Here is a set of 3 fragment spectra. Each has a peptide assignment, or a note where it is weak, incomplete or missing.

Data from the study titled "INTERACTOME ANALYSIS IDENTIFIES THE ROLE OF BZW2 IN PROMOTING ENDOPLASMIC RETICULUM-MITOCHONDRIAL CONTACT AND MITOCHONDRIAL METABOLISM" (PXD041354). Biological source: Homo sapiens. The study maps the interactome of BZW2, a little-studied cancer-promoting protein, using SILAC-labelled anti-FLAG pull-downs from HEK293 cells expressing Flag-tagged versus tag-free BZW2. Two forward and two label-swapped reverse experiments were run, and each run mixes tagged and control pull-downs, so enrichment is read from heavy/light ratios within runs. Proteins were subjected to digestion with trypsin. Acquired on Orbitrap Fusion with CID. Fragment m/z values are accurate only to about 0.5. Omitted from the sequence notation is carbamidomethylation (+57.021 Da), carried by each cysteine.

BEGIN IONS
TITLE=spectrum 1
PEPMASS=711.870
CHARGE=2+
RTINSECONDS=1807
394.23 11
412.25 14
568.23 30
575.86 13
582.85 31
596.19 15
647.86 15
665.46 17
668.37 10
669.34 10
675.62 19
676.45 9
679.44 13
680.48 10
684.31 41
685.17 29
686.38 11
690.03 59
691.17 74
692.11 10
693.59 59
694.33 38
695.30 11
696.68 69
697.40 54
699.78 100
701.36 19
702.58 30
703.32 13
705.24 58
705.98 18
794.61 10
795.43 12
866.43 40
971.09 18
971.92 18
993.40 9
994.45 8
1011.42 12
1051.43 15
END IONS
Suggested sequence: EELGQGLQGVEQK[Label:13C(6)15N(2)] (confident, 99%)
Chemical formula: C53[13C]6H99N15[15N]2O23
Theoretical neutral mass: 1421.7242 Da
Residues the ladder does not order: G4-Q5, G6-L7, G9-V10, E11-K13
Peak assignments: 394.23 is y(3)-H2O; 412.25 is y(3); 568.23 is y(5); 582.85 is y(11)^2; 596.19 is b(6)-H2O; 696.68 is y(6); 702.58 is precursor-H2O^2; 866.43 is y(8); 993.40 is b(10)-H2O; 1011.42 is b(10); 1051.43 is y(10)

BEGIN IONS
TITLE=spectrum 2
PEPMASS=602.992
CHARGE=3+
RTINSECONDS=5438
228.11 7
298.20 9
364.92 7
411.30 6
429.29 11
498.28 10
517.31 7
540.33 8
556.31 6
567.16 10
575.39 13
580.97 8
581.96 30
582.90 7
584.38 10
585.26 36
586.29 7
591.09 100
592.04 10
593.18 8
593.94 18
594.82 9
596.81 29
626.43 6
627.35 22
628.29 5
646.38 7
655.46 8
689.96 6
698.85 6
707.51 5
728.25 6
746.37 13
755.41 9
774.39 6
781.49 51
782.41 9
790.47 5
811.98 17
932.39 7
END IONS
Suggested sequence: VQSLQATFGTFESILR[Label:13C(6)15N(4)] (possible, 50%); alternatively VQSLQATFGTFESLLR[Label:13C(6)15N(4)] (possible, 50%)
Peak assignments (first sequence): 228.11 is b(2); 298.20 is y(2); 498.28 is y(4); 517.31 is b(10)^2; 540.33 is y(9)^2; 556.31 is b(5); 581.96 is b(11)-H2O^2 or y(10)-H2O^2; 591.09 is y(10)^2 or b(11)^2; 626.43 is y(11)^2; 627.35 is y(5) or b(6); 646.38 is b(12)-H2O^2; 655.46 is b(12)^2; 689.96 is b(13)-H2O^2; 698.85 is b(13)^2; 728.25 is b(7); 746.37 is b(14)-H2O^2; 755.41 is b(14)^2; 774.39 is y(6); 781.49 is y(14)-H2O^2; 790.47 is y(14)^2; 811.98 is b(15)^2

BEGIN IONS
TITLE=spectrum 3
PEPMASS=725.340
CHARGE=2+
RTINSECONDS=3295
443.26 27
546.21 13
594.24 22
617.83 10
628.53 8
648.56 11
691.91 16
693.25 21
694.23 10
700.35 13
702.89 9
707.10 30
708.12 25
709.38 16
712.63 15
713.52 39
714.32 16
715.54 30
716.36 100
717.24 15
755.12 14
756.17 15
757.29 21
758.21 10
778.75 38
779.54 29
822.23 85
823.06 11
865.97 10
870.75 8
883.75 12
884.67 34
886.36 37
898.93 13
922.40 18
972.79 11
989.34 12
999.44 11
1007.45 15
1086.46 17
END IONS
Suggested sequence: DFTSLENTVEER[Label:13C(6)15N(4)] (confident, 99%)
Chemical formula: C54[13C]6H94N12[15N]4O25
Theoretical neutral mass: 1448.6659 Da
Residues the ladder does not order: D1-F2, N7-V9, E10-R12
Peak assignments: 443.26 is y(3); 546.21 is b(5)-H2O; 594.24 is y(10)^2; 693.25 is b(6); 694.23 is b(6) 13C; 716.36 is precursor-H2O^2; 757.29 is y(6); 758.21 is y(6) 13C; 886.36 is y(7); 989.34 is b(9)-H2O; 999.44 is y(8); 1007.45 is b(9); 1086.46 is y(9)